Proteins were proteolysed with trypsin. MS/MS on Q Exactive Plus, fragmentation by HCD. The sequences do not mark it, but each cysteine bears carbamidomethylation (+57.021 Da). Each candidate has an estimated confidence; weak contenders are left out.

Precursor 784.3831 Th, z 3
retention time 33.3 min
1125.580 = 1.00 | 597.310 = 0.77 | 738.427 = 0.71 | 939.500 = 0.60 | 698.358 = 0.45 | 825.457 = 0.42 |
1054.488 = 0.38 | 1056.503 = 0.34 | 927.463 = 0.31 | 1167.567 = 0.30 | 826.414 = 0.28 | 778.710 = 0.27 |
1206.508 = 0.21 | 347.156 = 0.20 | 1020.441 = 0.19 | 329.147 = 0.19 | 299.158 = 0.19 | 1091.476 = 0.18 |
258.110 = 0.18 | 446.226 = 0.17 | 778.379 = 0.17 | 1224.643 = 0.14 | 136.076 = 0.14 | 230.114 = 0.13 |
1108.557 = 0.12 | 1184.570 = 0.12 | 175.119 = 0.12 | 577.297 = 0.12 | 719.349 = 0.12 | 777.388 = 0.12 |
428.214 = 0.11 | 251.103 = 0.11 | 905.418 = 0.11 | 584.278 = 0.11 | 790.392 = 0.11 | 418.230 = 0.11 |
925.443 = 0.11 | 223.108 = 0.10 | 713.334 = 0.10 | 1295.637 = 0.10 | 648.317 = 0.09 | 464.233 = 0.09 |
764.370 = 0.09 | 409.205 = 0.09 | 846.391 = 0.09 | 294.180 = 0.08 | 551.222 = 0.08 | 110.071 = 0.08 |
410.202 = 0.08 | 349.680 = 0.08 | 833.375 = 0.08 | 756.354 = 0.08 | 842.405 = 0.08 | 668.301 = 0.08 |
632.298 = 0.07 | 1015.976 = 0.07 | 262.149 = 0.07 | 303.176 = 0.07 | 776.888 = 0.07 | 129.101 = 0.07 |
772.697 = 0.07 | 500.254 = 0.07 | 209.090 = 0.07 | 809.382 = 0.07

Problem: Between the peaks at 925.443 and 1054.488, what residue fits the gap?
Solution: With a residue mass of 129.043, glutamate (E) matches the gap of 129.045.

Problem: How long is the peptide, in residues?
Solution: Its length is 20 residues.

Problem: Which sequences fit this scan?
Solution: (pyro)-QPISCVKEEIQETQTPTHSR [0.99]

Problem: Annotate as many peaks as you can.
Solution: y1 (175.119), y2 (262.149), y4 (500.254), y5 (597.310), y5(2+) (299.158), y6 (698.358), y6(2+) (349.680), y7 (826.414), y8 (927.463), y8(2+) (464.233), y9 (1056.503), y10 (1184.570), y13(2+) (778.379), y14(2+) (842.405), b2 (209.090), b4 (409.205), b6 (668.301), b8 (925.443), b9 (1054.488), b10 (1167.567), b10(2+) (584.278), b11 (1295.637), b11(2+) (648.317), y7-NH3 (809.382), b5-H2O (551.222), a3 (294.180), parent-NH3(3+) (778.710), internal-TQ (230.114), internal-QE (258.110), internal-TQTP (428.214), imm(H) (110.071)

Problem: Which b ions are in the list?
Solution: b2, b4, b6, b8, b9, b10 and b11.

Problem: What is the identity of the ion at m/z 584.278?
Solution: m/z 584.278 is b10(2+): the first 10 residues (QPISCVKEEI), charge 2+.